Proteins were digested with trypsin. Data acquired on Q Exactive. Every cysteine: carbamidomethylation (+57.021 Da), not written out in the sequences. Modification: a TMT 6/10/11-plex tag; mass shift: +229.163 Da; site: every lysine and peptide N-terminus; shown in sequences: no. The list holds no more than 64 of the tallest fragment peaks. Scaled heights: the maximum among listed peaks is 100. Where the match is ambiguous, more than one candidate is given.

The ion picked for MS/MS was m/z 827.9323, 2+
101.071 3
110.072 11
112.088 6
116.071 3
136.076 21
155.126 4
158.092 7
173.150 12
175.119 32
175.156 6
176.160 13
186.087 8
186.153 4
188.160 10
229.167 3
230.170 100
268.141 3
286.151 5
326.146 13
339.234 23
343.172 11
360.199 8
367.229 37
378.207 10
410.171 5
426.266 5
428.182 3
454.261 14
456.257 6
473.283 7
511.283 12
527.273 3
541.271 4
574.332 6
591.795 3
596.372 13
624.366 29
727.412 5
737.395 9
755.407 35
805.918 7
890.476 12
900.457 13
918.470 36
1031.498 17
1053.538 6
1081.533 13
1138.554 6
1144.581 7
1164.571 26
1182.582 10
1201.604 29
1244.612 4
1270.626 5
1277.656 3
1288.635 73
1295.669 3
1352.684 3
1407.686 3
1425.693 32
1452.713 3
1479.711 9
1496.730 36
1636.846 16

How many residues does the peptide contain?
Length: 12 residues.

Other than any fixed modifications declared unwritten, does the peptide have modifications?
Negative.

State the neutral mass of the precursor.
1653.850 Da; that is (m/z − 1.00728) times 2.

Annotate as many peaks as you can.
175.119 -> y1+, 360.199 -> y3+, 473.283 -> y4+, 574.332 -> y5+, 737.395 -> y6+, 900.457 -> y7+, 1031.498 -> y8+, 1144.581 -> y9+, 1201.604 -> y10+, 1288.635 -> y11+, 367.229 -> b1+, 454.261 -> b2+, 511.283 -> b3+, 624.366 -> b4+, 755.407 -> b5+, 918.470 -> b6+, 1081.533 -> b7+, 541.271 -> b7++, 1182.582 -> b8+, 591.795 -> b8++, 1295.669 -> b9+, 1352.684 -> b10+, 158.092 -> y1-NH3+, 286.151 -> y2-NH3+, 343.172 -> y3-NH3+, 456.257 -> y4-NH3+, 1270.626 -> y11-H2O+, 1164.571 -> b8-H2O+, 1277.656 -> b9-H2O+, 339.234 -> a1+, 426.266 -> a2+, 596.372 -> a4+, 727.412 -> a5+, 890.476 -> a6+, 1053.538 -> a7+, 186.087 -> int. GQ, 410.171 -> int. YYT-H2O, 428.182 -> int. YYT, 101.071 -> imm(Q), 110.072 -> imm(H), 112.088 -> imm(R-NH3), 136.076 -> imm(Y), 230.170 -> whole tag

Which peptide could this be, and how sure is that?
HSGLMYYTIGQR [high]